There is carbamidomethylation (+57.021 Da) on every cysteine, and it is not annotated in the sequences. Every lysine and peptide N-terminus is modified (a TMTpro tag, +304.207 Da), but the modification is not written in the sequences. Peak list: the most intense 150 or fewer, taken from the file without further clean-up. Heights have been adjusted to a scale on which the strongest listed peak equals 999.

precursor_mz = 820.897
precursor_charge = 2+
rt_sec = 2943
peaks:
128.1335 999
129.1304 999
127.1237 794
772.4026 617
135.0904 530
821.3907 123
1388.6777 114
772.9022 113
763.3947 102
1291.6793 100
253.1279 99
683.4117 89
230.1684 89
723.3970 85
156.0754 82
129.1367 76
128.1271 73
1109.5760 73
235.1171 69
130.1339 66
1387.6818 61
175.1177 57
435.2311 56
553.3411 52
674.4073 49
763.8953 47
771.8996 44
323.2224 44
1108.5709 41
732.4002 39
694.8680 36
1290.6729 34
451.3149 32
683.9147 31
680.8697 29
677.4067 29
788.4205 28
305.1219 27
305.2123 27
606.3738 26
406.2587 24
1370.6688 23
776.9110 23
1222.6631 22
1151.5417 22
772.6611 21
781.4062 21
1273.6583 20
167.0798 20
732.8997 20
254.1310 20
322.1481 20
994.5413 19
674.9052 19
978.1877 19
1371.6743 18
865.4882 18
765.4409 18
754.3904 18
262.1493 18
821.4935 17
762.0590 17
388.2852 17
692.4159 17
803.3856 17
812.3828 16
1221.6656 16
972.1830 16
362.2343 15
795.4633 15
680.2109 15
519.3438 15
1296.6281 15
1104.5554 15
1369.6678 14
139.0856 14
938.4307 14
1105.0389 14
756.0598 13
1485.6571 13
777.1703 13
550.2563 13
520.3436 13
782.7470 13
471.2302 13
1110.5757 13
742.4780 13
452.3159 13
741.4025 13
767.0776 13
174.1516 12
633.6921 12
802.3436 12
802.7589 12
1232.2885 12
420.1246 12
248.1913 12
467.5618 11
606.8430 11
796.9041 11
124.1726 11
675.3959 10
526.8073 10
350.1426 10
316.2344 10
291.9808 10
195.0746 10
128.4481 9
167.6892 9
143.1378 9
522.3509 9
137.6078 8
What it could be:
  TLSASTQDLS(ph)PH (99%)
PTMs: phosphorylation on S10
Bond coverage: 9 of 11
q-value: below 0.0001
Species: Homo sapiens
Peak labels:
reporter ion 127.1237
reporter ion 128.1271
reporter ion 128.1335
reporter ion 129.1304
reporter ion 129.1367
reporter ion 130.1339
y1 156.0754
y2-H2O 235.1171
y2 253.1279
y2 isotope 254.1310
intact tag 305.2123
y3-H3PO4 322.1481
b1 406.2587
y3 420.1246
y4-H3PO4 435.2311
b2 519.3438
y5-H3PO4 550.2563
b3 606.3738
b4 677.4067
prec-H3PO4^2+ 771.8996
prec-NH3^2+ 812.3828
b6 865.4882
b8 1108.5709
b9 1221.6656
b9 isotope 1222.6631
b10-H3PO4 1290.6729

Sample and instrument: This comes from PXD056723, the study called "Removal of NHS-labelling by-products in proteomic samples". The study covers Homo sapiens and Bos taurus. Recorded for this sample: strain: Expi293; material: cell line tryptic peptides; treatment: pooled quench conditions; extract: phosphopeptide enriched (Zr IMAC); pooled channels: Tris, hydroxylamine, methylamine quench. The protein sample was treated with trypsin for digestion. Instrument = Orbitrap Ascend; fragmentation = HCD.